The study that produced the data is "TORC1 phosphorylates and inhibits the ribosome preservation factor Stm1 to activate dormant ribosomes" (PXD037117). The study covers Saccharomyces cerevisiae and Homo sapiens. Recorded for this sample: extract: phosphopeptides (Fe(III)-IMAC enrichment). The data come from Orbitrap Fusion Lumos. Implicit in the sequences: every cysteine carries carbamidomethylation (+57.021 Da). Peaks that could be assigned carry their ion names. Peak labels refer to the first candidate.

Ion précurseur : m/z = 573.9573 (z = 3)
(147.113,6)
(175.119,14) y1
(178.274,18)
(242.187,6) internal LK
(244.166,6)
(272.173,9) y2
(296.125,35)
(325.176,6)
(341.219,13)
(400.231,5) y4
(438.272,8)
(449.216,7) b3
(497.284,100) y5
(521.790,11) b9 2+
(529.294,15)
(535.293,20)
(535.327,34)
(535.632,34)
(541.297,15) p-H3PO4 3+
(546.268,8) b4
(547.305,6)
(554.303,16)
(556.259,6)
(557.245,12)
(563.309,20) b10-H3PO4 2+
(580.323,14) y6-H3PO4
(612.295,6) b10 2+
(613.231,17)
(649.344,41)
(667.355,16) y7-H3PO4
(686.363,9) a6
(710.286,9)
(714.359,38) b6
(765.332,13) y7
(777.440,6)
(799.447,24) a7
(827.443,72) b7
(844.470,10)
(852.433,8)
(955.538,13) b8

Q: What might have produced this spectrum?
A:
1. YREPPALKST(ph)PGAPR, 95%

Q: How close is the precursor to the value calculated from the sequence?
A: -0.3 ppm, based on a calculated m/z of 573.9574.